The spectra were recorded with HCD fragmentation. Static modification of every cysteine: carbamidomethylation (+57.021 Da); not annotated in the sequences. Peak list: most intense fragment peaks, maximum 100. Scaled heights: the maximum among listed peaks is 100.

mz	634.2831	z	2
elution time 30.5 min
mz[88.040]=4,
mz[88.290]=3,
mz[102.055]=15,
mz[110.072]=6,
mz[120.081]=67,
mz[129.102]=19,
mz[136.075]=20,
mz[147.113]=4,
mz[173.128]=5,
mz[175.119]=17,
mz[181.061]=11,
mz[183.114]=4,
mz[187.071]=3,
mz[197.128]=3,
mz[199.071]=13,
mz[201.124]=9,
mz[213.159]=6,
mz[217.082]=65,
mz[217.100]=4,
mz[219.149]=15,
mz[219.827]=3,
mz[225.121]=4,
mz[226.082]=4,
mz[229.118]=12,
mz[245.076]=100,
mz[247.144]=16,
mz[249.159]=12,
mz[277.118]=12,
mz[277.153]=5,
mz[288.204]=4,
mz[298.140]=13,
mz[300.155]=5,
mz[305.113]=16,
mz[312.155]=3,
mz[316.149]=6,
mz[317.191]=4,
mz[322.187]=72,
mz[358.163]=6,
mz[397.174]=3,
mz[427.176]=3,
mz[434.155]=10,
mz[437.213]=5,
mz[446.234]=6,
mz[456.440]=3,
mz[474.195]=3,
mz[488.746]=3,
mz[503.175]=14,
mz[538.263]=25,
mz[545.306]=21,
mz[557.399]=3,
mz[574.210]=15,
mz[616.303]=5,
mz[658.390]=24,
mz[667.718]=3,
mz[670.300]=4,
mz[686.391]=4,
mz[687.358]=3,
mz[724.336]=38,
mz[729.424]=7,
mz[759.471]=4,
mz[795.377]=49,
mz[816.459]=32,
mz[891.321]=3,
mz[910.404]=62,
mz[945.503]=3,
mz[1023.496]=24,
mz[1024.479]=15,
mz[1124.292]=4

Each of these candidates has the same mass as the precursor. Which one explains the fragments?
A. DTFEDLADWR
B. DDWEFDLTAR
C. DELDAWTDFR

Answer: C, DELDAWTDFR. Matching b and y ions: 2 for A, 1 for B and 10 for C.

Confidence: 0.99
Peak identities: 88.040 a1, 102.055 immonium E, 120.081 immonium F, 175.119 y1, 187.071 int(DA), 201.124 int(LD-CO), 217.082 a2, 229.118 int(LD), 245.076 b2, 300.155 int(LDA), 322.187 y2, 358.163 b3, 437.213 y3, 474.195 int(DAWT), 538.263 y4, 724.336 y5, 795.377 y6, 910.404 y7, 1023.496 y8